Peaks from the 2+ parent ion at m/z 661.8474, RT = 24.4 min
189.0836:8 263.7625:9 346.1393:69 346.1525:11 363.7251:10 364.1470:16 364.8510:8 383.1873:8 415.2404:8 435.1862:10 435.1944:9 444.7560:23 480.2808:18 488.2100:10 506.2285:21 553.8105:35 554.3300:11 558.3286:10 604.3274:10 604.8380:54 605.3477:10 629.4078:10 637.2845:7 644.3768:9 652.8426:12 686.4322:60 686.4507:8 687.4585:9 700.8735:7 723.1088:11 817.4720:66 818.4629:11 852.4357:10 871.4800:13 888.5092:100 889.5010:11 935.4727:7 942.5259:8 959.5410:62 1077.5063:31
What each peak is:
  888.5092 y8
  346.1393 b3-H2O
  817.4720 y7
  959.5410 y9
  686.4322 y6
  553.8105 y10 2+
  1077.5063 b10
  444.7560 y8 2+
  506.2285 b5
  480.2808 y9 2+
  364.1470 b3
  871.4800 y8-NH3
  652.8426 parent-H2O 2+
  488.2100 b5-H2O
  604.3274 y11 2+
  629.4078 y5
  435.1862 b4
  189.0836 a2
  942.5259 y9-NH3
First choice: DTFAAMGRLNVK
Assignment confidence: 99%
Elemental formula: C57H95N17O17S | Precursor error: -0.8 ppm | Intensity explained: 71% | Cleavages seen: 8 of 11 | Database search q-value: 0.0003 | Precursor neutral mass: 1321.680 Da

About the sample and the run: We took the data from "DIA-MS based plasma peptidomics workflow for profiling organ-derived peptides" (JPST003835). Sample species: Mus musculus. Experimental condition: material: muscle; extract: endogenous peptide extract. The analysis was done without digesting the sample with a protease. The instrument in this experiment was timsTOF HT.